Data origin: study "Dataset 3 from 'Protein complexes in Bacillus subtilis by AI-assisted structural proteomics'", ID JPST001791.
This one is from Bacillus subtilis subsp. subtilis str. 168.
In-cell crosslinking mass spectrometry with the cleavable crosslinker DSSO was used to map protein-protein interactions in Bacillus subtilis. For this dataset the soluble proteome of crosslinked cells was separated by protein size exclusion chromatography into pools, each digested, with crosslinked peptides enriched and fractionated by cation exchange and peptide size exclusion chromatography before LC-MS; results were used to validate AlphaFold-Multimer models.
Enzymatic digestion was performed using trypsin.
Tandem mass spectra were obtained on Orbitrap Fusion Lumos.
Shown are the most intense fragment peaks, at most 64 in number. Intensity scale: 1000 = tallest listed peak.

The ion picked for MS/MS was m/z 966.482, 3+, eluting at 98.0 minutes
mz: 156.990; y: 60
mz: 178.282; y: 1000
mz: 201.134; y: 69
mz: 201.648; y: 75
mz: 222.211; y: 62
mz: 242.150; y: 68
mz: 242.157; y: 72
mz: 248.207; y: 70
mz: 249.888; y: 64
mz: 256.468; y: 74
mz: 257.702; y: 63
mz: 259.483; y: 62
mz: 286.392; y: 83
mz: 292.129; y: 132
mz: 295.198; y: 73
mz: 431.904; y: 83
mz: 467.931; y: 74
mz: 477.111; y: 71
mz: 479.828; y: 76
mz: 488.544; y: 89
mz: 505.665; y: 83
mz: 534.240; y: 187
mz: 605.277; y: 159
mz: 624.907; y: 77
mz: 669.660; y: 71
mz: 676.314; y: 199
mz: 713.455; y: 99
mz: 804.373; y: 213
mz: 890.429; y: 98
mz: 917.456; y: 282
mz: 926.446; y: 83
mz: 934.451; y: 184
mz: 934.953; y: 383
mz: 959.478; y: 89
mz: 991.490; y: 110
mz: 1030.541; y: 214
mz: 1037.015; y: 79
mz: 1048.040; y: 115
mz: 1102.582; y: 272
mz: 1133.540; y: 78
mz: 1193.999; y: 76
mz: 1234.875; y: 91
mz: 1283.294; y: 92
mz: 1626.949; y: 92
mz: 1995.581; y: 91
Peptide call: GYAVGQFNLNNLEFTQAILQAAEEEK, strong, 90%
Mods: none
Monoisotopic mass: 2896.4243 Da
From protein: Probable fructose-bisphosphate aldolase (fbaA, P13243)
Residues: 17-42
Protein's organism: Bacillus subtilis
Residues the ladder does not order: G1-A3, V4-A17, E23-K26
Peak annotations:
mz: 156.990; y: 60; id: ?
mz: 178.282; y: 1000; id: ?
mz: 201.134; y: 69; id: ?
mz: 201.648; y: 75; id: ?
mz: 222.211; y: 62; id: ?
mz: 242.150; y: 68; id: ?
mz: 242.157; y: 72; id: ?
mz: 248.207; y: 70; id: ?
mz: 249.888; y: 64; id: ?
mz: 256.468; y: 74; id: ?
mz: 257.702; y: 63; id: ?
mz: 259.483; y: 62; id: ?
mz: 286.392; y: 83; id: ?
mz: 292.129; y: 132; id: b3
mz: 295.198; y: 73; id: ?
mz: 431.904; y: 83; id: ?
mz: 467.931; y: 74; id: ?
mz: 477.111; y: 71; id: ?
mz: 479.828; y: 76; id: ?
mz: 488.544; y: 89; id: ?
mz: 505.665; y: 83; id: ?
mz: 534.240; y: 187; id: y4
mz: 605.277; y: 159; id: y5
mz: 624.907; y: 77; id: ?
mz: 669.660; y: 71; id: ?
mz: 676.314; y: 199; id: y6
mz: 713.455; y: 99; id: ?
mz: 804.373; y: 213; id: y7
mz: 890.429; y: 98; id: ?
mz: 917.456; y: 282; id: y8
mz: 926.446; y: 83; id: ?
mz: 934.451; y: 184; id: ?
mz: 934.953; y: 383; id: ?
mz: 959.478; y: 89; id: ?
mz: 991.490; y: 110; id: ?
mz: 1030.541; y: 214; id: y9
mz: 1037.015; y: 79; id: ?
mz: 1048.040; y: 115; id: ?
mz: 1102.582; y: 272; id: ?
mz: 1133.540; y: 78; id: ?
mz: 1193.999; y: 76; id: ?
mz: 1234.875; y: 91; id: ?
mz: 1283.294; y: 92; id: ?
mz: 1626.949; y: 92; id: ?
mz: 1995.581; y: 91; id: ?